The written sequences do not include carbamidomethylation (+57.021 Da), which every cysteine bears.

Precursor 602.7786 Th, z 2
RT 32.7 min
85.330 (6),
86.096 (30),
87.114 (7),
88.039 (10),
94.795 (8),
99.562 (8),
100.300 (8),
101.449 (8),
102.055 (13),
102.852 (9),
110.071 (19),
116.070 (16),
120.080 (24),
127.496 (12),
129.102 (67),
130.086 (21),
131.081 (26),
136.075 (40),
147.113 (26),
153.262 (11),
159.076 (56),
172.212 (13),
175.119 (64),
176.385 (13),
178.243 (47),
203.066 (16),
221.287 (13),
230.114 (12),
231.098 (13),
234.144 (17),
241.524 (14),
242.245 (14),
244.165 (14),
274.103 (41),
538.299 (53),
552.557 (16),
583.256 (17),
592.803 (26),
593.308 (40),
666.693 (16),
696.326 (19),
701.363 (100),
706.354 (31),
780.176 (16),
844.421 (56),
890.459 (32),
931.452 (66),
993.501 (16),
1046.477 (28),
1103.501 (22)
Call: TGDSE(me)YSYLR (high, 90%)
Modifications: methylation on E5
Precursor error: +1.5 ppm
Matched intensity: 49%
Cleavages seen: 7 of 9
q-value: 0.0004
Measured neutral mass: 1203.543 Da
Ion assignments:
85.330 (6) [?],
86.096 (30) [immonium L/I],
87.114 (7) [?],
88.039 (10) [immonium D],
94.795 (8) [?],
99.562 (8) [?],
100.300 (8) [?],
101.449 (8) [?],
102.055 (13) [?],
102.852 (9) [?],
110.071 (19) [?],
116.070 (16) [?],
120.080 (24) [?],
127.496 (12) [?],
129.102 (67) [?],
130.086 (21) [?],
131.081 (26) [a(2)],
136.075 (40) [immonium Y],
147.113 (26) [?],
153.262 (11) [?],
159.076 (56) [b(2)],
172.212 (13) [?],
175.119 (64) [y(1)],
176.385 (13) [?],
178.243 (47) [?],
203.066 (16) [internal-DS],
221.287 (13) [?],
230.114 (12) [?],
231.098 (13) [internal-SE(me)],
234.144 (17) [?],
241.524 (14) [?],
242.245 (14) [?],
244.165 (14) [?],
274.103 (41) [b(3)],
538.299 (53) [y(4)],
552.557 (16) [?],
583.256 (17) [?],
592.803 (26) [?],
593.308 (40) [?],
666.693 (16) [?],
696.326 (19) [?],
701.363 (100) [y(5)],
706.354 (31) [?],
780.176 (16) [?],
844.421 (56) [y(6)],
890.459 (32) [?],
931.452 (66) [y(7)],
993.501 (16) [?],
1046.477 (28) [y(8)],
1103.501 (22) [y(9)]

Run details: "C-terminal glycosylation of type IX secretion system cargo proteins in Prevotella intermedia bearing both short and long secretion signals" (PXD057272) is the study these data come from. In terms of species, the sample is from Prevotella intermedia ATCC 25611 = DSM 20706. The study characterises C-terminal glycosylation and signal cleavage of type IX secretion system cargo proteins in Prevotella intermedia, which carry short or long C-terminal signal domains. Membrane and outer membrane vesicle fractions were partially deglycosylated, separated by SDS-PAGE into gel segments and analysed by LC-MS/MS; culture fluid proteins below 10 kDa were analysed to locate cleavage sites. Recorded for this sample: strain: ATCC 25611; medium: brain-heart infusion and tryptic soy broth with hemin, vitamin K and cysteine; time: 24 h growth. Protease for the digest: trypsin. Acquisition instrument: Orbitrap Fusion Lumos.